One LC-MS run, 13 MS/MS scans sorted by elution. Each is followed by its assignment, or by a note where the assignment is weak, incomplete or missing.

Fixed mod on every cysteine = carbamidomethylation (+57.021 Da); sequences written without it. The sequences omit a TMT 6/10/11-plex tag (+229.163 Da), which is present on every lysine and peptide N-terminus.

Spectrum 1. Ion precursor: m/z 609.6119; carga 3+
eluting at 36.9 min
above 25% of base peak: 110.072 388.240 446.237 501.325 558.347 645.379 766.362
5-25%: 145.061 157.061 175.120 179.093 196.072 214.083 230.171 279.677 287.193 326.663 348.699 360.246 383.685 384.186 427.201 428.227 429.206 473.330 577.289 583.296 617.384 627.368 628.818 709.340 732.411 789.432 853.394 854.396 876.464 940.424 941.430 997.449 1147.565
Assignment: GTLGSSGSSGGS(ph)HPSSR - confident
Peak assignments: imm(H) (110.072); GS internal (145.061); y1 (175.120); intact tag (230.171); b1 (287.193); y6-H3PO4^2+ (326.663); a2 (360.246); y8-H3PO4^2+ (383.685); b2 (388.240); y9-H3PO4^2+ (427.201); y4-H2O (428.227); y4-NH3 (429.206); y4 (446.237); a3 (473.330); b3 (501.325); b4 (558.347); y5 (583.296); a5 (617.384); b5-H2O (627.368); b5 (645.379); y7-H3PO4 (709.340); b6 (732.411); y8-H3PO4 (766.362); b7 (789.432); y9-H3PO4 (853.394); y9-H3PO4 isotope (854.396); b8 (876.464); y10-H3PO4 (940.424); y11-H3PO4 (997.449)

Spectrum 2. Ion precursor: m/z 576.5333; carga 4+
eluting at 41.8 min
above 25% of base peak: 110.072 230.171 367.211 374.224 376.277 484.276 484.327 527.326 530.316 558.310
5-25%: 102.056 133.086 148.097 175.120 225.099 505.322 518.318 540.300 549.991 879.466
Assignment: GSPSLGAS(ph)PHHSSTGEEK - leaning; alternatively GSPSLGASPHHS(ph)STGEEK - doubtful
The peaks do not settle the modification site.
Peak assignments for the first candidate: imm(E) (102.056); imm(H) (110.072); HS internal (225.099); intact tag (230.171); b2 (374.224); y1 (376.277); y2 (505.322); a4 (530.316); b4-H2O (540.300); b4 (558.310); y6 (879.466)

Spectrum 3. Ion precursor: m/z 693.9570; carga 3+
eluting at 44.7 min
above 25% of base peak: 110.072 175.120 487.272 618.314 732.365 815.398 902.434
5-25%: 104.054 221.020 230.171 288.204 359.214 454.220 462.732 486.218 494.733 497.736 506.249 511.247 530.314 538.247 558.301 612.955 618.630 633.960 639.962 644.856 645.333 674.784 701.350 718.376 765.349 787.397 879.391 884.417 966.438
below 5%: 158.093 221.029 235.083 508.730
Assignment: EQMM(ox)NHSM(ox)SSGSGS(ph)LR - tentative; alternatively EQMM(ox)NHSM(ox)SSGS(ph)GSLR - tentative
The peaks do not settle the modification site.
Peak assignments for the first candidate: imm(M) (104.054); imm(H) (110.072); y1-NH3 (158.093); y1 (175.120); intact tag (230.171); y2 (288.204); b1 (359.214); b2 (487.272); b6^2+ (508.730); y6-H3PO4 (558.301); b3 (618.314); y7-H3PO4 (645.333); b4-CH4SO (701.350); y8-H3PO4 (732.365); b4 (765.349); b5-CH4SO (815.398); b5 (879.391); y10-H3PO4 (966.438)

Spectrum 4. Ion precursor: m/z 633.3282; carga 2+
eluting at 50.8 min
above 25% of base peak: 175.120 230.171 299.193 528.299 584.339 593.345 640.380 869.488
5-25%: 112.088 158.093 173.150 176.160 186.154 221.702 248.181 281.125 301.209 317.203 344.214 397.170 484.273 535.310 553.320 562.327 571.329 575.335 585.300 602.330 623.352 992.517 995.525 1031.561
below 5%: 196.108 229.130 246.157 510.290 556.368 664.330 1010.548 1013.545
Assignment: S(ph)PGLPASTAR - fairly confident
Peak assignments: imm(R-NH3) (112.088); y1-NH3 (158.093); y1 (175.120); y2-NH3 (229.130); intact tag (230.171); y2 (246.157); b1 (397.170); parent-H3PO4^2+ (584.339); y6-NH3 (585.300); y6 (602.330); b4 (664.330); y9 (869.488)

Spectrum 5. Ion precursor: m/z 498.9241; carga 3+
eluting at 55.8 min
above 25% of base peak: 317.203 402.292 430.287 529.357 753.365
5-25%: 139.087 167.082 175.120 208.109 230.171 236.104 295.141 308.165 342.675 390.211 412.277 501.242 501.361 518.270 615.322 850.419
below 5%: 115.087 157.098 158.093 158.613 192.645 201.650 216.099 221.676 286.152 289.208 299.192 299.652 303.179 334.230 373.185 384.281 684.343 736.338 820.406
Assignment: SIVPSS(ph)PQSQR - fairly confident
Peak assignments: y1-NH3 (158.093); y1 (175.120); QS internal (216.099); intact tag (230.171); y2-NH3 (286.152); a1 (289.208); y5-NH3^2+ (299.652); y2 (303.179); y5^2+ (308.165); b1 (317.203); y6-H3PO4^2+ (342.675); y3-NH3 (373.185); y3 (390.211); a2 (402.292); b2-H2O (412.277); b2 (430.287); y4-NH3 (501.242); a3 (501.361); y4 (518.270); b3 (529.357); y5 (615.322); y6-H3PO4 (684.343)

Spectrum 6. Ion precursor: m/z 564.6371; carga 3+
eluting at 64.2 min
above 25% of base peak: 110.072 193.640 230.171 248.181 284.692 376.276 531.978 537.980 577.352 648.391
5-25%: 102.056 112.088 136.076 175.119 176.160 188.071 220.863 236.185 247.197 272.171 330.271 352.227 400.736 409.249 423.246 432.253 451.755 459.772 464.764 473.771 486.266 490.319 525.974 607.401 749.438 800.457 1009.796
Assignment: RLS(ph)YNTASNK - confident
Peak assignments: imm(R-NH3) (112.088); imm(Y) (136.076); b1^2+ (193.640); intact tag (230.171); b3-H3PO4^2+ (284.692); y1 (376.276); b5-H3PO4^2+ (423.246); b6-H3PO4^2+ (473.771); y2 (490.319); parent-H3PO4^3+ (531.978); y3 (577.352); y4 (648.391); y5 (749.438)

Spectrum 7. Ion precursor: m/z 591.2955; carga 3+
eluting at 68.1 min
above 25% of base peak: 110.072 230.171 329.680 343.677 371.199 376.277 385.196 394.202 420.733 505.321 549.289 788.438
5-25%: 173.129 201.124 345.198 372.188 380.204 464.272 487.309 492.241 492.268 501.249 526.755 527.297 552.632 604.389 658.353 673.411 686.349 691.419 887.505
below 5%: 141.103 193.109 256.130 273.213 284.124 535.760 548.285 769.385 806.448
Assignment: DFGHTVDS(ph)VEK - fairly confident; alternatively DFGHT(ph)VDSVEK - doubtful
The peaks do not settle the modification site.
Peak assignments for the first candidate: imm(H) (110.072); TV-CO internal (173.129); TV internal (201.124); intact tag (230.171); b4^2+ (343.677); b1 (345.198); y1 (376.277); b5-H2O^2+ (385.196); b5^2+ (394.202); a2 (464.272); y2-H2O (487.309); b7-H2O^2+ (492.241); b2 (492.268); b7^2+ (501.249); y2 (505.321); b8-H3PO4^2+ (535.760); b3 (549.289); y3 (604.389); a4 (658.353); y4-H3PO4 (673.411); b4 (686.349); b5-H2O (769.385); y5-H3PO4 (788.438); y6-H3PO4 (887.505)

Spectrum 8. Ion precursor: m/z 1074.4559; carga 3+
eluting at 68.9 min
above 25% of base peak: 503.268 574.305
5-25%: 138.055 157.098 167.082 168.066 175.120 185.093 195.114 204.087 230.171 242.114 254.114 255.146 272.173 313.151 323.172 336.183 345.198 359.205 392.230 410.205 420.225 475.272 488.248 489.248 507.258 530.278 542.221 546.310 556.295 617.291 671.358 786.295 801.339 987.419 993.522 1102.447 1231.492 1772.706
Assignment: DGTAPPPQSPSSPGSGQDEDWS(ph)DEESPR - confident
Peak assignments: SP-CO internal (157.098); SP-H2O internal (167.082); y1 (175.120); SP internal (185.093); PP internal (195.114); intact tag (230.171); SPG internal (242.114); y2-NH3 (255.146); y2 (272.173); PQS internal (313.151); PPQ internal (323.172); b1 (345.198); y3 (359.205); PPQS internal (410.205); PPPQ internal (420.225); a3 (475.272); y4 (488.248); b3 (503.268); PPPQS internal (507.258); PGSGQD internal (542.221); a4 (546.310); b4-H2O (556.295); b4 (574.305); y5 (617.291); b5 (671.358); y7-H3PO4 (801.339); y8-H3PO4 (987.419); b8 (993.522); y9-H3PO4 (1102.447); y10-H3PO4 (1231.492); y16-H3PO4 (1772.706)

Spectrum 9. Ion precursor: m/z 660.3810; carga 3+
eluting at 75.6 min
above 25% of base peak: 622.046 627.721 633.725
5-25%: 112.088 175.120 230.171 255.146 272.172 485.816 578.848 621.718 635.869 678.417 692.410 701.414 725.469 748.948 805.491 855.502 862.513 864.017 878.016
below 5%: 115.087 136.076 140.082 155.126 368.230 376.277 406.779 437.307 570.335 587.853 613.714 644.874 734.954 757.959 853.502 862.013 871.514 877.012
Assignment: KRS(ph)ASADNLILPR - fairly confident; alternatively KRSAS(ph)ADNLILPR - doubtful
The peaks do not settle the modification site.
Peak assignments for the first candidate: imm(R-NH3) (112.088); y1 (175.120); intact tag (230.171); y2-NH3 (255.146); y2 (272.172); y3-NH3 (368.230); b3-H3PO4^2+ (406.779); b5-H3PO4^2+ (485.816); b7-H3PO4^2+ (578.848); parent-H3PO4^3+ (627.721); b8-H3PO4^2+ (635.869); b9-H3PO4^2+ (692.410); y6 (725.469); b10-H3PO4^2+ (748.948); b11-H3PO4^2+ (805.491)

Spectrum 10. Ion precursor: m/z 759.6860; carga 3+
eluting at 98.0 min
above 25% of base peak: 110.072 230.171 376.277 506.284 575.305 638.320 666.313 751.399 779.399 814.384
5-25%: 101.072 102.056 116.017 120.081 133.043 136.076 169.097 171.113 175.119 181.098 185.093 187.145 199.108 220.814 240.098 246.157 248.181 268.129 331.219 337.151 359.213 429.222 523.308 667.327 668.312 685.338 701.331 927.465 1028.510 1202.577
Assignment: EFCIPTSSTIEQQNS(ph)AR - confident
Peak assignments: imm(Q) (101.072); imm(E) (102.056); imm(F) (120.081); imm(C(cam)) (133.043); PT-CO internal (171.113); y1 (175.119); PT-H2O internal (181.098); PT internal (199.108); intact tag (230.171); y2 (246.157); a1 (331.219); b1 (359.213); y4-H3PO4 (429.222); b2 (506.284); a3 (638.320); b3 (666.313); y6-H3PO4 (685.338); a4 (751.399); b4 (779.399); y7-H3PO4 (814.384); y8-H3PO4 (927.465); y9-H3PO4 (1028.510); y11-H3PO4 (1202.577)

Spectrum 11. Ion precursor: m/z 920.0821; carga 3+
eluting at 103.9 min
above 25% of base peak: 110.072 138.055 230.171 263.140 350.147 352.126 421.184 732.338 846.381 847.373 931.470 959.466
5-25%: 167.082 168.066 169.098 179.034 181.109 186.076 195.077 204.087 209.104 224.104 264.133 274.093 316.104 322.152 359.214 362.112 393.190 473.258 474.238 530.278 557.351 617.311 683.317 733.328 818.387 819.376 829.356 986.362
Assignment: ENGSDNLPPS(ph)PGSGDQTLPDHAPF - tentative; alternatively ENGSDNLPPSPGSGDQT(ph)LPDHAPF - doubtful; alternatively ENGSDNLPPSPGS(ph)GDQTLPDHAPF - doubtful
The peaks do not settle the modification site.
Peak assignments for the first candidate: imm(H) (110.072); AP internal (169.098); HA-CO internal (181.109); HA internal (209.104); intact tag (230.171); y2 (263.140); PDH internal (350.147); b1 (359.214); PPS(ph) internal (362.112); PDHA internal (421.184); b2 (473.258); b3 (530.278); b4 (617.311); y6 (683.317); b5 (732.338); a6 (818.387); b6-NH3 (829.356); b6 (846.381); a7 (931.470); b7 (959.466)

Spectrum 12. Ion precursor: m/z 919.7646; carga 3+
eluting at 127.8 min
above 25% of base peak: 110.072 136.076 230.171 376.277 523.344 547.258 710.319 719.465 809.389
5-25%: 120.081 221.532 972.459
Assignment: DSDYVYPS(ph)LESDEDNPVFK - tentative; alternatively DSDYVYPSLES(ph)DEDNPVFK - doubtful
The peaks do not settle the modification site.
Peak assignments for the first candidate: imm(F) (120.081); imm(Y) (136.076); intact tag (230.171); y1 (376.277); y2 (523.344); b3 (547.258); b4 (710.319); y4 (719.465); b5 (809.389); b6 (972.459)

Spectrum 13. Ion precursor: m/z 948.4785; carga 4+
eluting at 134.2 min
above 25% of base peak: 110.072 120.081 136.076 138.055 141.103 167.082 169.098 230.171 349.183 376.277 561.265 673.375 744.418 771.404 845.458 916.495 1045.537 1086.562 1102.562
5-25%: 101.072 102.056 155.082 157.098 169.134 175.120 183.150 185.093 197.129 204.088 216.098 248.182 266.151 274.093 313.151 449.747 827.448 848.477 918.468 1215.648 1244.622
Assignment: LNTDATAEGLNTVAPVS(ph)PSQSLASAPAFPIPDSSR - tentative; alternatively LNTDATAEGLNT(ph)VAPVSPSQSLASAPAFPIPDSSR - doubtful; alternatively LNTDATAEGLNTVAPVSPSQS(ph)LASAPAFPIPDSSR - doubtful; alternatively LNTDATAEGLNTVAPVSPS(ph)QSLASAPAFPIPDSSR - doubtful
The peaks do not settle the modification site.
Peak assignments for the first candidate: imm(Q) (101.072); imm(E) (102.056); imm(F) (120.081); AP-CO internal (141.103); PS-CO internal (157.098); PS-H2O internal (167.082); AP internal (169.098); PV-CO internal (169.134); y1 (175.120); PS internal (185.093); PV internal (197.129); NT internal (216.098); intact tag (230.171); PSQ internal (313.151); y3 (349.183); y5 (561.265); b4 (673.375); b5 (744.418); y7 (771.404); b6-H2O (827.448); b6 (845.458); b7 (916.495); y8 (918.468); b8 (1045.537); y10 (1086.562); b9 (1102.562); b10 (1215.648); y12 (1244.622)

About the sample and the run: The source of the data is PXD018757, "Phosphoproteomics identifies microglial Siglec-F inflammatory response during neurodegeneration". This sample is of Mus musculus origin. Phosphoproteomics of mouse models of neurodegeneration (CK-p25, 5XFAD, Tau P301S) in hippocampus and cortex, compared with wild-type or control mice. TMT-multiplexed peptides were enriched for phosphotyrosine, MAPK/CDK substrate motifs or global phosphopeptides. Conditions of this sample: method: TMT labelled, phosphopeptide enrichment, LC-MS/MS. The sample was digested using trypsin. Fragment ions were generated by HCD.